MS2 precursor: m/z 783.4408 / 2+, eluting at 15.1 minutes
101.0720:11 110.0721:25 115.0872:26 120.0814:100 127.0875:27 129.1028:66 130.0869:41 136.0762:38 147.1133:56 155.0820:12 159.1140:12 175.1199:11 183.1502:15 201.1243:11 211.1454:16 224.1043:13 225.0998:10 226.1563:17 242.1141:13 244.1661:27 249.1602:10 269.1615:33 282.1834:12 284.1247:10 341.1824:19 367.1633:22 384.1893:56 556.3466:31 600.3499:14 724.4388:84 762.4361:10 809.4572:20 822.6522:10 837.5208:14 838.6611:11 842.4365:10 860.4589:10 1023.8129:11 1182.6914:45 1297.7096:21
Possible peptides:
1. [Carbamyl]-PKDPTFIPAPIQAK: 90%
Modified residues: carbamylation on the N-terminus
Calculated mass: 1564.8613 Da
Mass error: +3.6 ppm
Explained intensity: 66%
Protein's organism: Homo sapiens
Fragment annotation: {"Q immonium": 101.07, "F immonium": 120.08, "y1-H2O+": 129.10, "y1-NH3+": 130.09, "y1+": 147.11, "internal-IP-CO": 183.15, "y2-NH3+": 201.12, "internal-IP": 211.15, "b2+": 269.16, "internal-IPA": 282.18, "internal-KDP": 341.18, "b3-NH3+": 367.16, "b3+": 384.19, "y5+": 556.35, "y7+": 724.44, "y8+": 837.52, "b7+": 842.44, "y11+": 1182.69, "y12+": 1297.71}

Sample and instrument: Sample from Homo sapiens. Protein cleavage by trypsin. Ions fragmented via HCD.